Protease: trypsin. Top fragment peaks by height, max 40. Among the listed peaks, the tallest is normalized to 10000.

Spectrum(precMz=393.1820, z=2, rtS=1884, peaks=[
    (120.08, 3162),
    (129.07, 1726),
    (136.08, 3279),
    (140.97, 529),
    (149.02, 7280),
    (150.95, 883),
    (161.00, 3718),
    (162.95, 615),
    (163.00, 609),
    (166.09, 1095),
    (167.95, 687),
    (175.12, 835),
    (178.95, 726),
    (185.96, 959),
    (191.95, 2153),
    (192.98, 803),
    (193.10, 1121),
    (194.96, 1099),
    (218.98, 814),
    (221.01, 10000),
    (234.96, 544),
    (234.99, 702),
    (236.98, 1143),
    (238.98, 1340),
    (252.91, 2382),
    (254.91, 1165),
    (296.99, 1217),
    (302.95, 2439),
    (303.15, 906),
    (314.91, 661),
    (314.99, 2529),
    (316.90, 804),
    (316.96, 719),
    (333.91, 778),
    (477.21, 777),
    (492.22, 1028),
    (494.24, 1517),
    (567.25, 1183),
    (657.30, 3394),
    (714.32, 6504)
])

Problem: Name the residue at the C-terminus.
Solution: Phenylalanine (F).

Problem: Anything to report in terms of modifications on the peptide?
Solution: No modifications to list.

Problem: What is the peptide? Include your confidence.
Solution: {"AGYRDGF": "95%"}

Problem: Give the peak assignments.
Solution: {"714.32": "y6", "657.30": "y5", "136.08": "imm Y", "120.08": "imm F", "129.07": "b2", "494.24": "y4", "166.09": "y1", "492.22": "internal GYRD", "477.21": "y4-NH3"}

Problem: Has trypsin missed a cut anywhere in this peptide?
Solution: 1, namely after R4.

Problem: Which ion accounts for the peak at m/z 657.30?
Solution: Ion: y5. m/z: 657.30. Corresponds to the last 5 residues (YRDGF), charge 1+.